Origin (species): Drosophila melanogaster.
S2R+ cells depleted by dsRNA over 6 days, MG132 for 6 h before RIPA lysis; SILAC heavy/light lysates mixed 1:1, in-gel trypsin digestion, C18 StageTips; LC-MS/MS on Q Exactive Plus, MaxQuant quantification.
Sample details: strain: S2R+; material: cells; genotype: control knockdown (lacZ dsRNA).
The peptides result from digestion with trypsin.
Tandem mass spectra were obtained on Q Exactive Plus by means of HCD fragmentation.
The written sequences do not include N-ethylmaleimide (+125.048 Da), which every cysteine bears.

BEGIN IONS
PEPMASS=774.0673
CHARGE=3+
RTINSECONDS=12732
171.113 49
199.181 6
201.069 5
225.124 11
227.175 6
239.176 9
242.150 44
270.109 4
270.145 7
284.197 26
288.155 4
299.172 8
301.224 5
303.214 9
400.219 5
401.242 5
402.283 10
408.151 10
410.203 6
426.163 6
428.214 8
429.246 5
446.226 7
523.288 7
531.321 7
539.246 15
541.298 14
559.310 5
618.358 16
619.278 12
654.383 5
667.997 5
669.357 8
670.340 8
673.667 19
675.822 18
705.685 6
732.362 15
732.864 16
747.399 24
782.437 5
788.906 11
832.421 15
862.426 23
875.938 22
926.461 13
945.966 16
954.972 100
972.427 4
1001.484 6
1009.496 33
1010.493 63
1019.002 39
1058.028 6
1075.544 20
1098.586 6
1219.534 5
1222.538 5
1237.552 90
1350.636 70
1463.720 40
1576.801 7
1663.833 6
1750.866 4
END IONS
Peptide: GILQGTSSLLLCFDESEVRK (prob. 99%)
Modified residues: only the fixed ones; Chemical formula: C101H166N26O34S; Error: +0.9 ppm; Bonds covered: 17 of 19; Source protein: Vinculin (Vinc, O46037); Location: 113-132; Organism: Drosophila melanogaster; Neutral mass: 2319.180 Da; Order taken from the database: G1-I2, R19-K20
Identified fragments: 171.113 b(2)+, 199.181 internal IL-CO, 227.175 internal IL, 242.150 internal LQ, 270.145 internal SSL-H2O, 284.197 b(3)+, 288.155 internal SSL, 299.172 internal LQG, 303.214 y(2)+, 400.219 internal LQGT, 401.242 internal SSLL, 402.283 y(3)+, 531.321 y(4)+, 618.358 y(5)+, 619.278 y(9)++, 675.822 y(10)++, 732.362 y(11)++, 732.864 y(11)++ 13C, 747.399 y(6)+, 788.906 y(12)++, 832.421 y(13)++, 862.426 y(7)+, 875.938 y(14)++, 926.461 y(15)++, 945.966 y(16)-H2O++, 954.972 y(16)++, 1009.496 y(8)+, 1010.493 y(17)-NH3++, 1019.002 y(17)++, 1075.544 y(18)++, 1219.534 y(9)-H2O+, 1237.552 y(9)+, 1350.636 y(10)+, 1463.720 y(11)+, 1576.801 y(12)+, 1663.833 y(13)+, 1750.866 y(14)+